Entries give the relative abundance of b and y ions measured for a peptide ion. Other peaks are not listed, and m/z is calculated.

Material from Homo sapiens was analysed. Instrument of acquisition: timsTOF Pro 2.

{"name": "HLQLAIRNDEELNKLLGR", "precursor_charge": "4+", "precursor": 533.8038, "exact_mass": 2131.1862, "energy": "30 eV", "Mz": [458.309, 531.296, 345.224, 595.817, 293.705, 586.404, 471.790, 1190.628, 232.140, 660.339, 877.500, 492.293, 785.439, 700.446, 813.531, 251.150, 379.209, 676.414, 563.330, 716.881, 1319.670], "i": [999, 563, 522, 512, 492, 472, 421, 390, 320, 294, 223, 213, 213, 203, 198, 188, 152, 122, 107, 56, 51], "assignment": ["y4", "b9^2", "y3", "b10^2", "y5^2", "y5", "y8^2", "b10", "y2", "b11^2", "y15^2", "b4", "y13^2", "y6", "y7", "b2", "b3", "b6", "b5", "b12^2", "b11"]}

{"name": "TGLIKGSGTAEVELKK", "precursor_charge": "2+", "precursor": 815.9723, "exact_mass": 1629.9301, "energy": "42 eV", "Mz": [385.245, 816.483, 517.334, 1243.653, 1118.605, 275.208, 657.393, 272.160, 1484.832, 1246.700, 570.361, 974.552, 1356.737, 815.462, 886.499, 1359.784, 1061.584, 616.403], "i": [999, 871, 807, 756, 730, 692, 679, 474, 448, 435, 384, 320, 282, 256, 256, 154, 141, 128], "assignment": ["b4", "y7", "y4", "b13", "y11", "y2", "b7", "b3", "b15", "y12", "b6", "y9", "b14", "b9", "b10", "y13", "y10", "y5"]}

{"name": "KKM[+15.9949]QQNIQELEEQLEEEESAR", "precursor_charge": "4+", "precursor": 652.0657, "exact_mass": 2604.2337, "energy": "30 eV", "Mz": [572.793, 629.335, 591.273, 758.377, 849.358, 878.949, 720.316, 610.276, 1219.544, 693.856, 462.231, 962.443, 532.291, 822.406, 333.188, 481.725, 943.470, 887.477, 1101.511, 774.393, 1144.578], "i": [999, 595, 492, 455, 433, 419, 375, 360, 309, 287, 279, 264, 242, 228, 206, 206, 162, 81, 81, 73, 73], "assignment": ["b9^2", "b10^2", "y5", "b12^2", "y7", "b14^2", "y6", "y10^2", "y10", "b11^2", "y4", "y8", "b4", "b13^2", "y3", "y8^2", "b15^2", "b7", "y18^2", "b6", "b9"]}

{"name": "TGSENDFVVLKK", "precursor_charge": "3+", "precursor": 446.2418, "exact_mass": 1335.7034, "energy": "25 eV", "Mz": [388.292, 604.221, 487.360, 275.208, 375.151, 586.429, 962.567, 489.194, 481.787, 733.497, 751.289, 848.524], "i": [999, 633, 591, 533, 508, 491, 458, 283, 266, 191, 83, 83], "assignment": ["y3", "b6", "y4", "y2", "b4", "y5", "y8", "b5", "y8^2", "y6", "b7", "y7"]}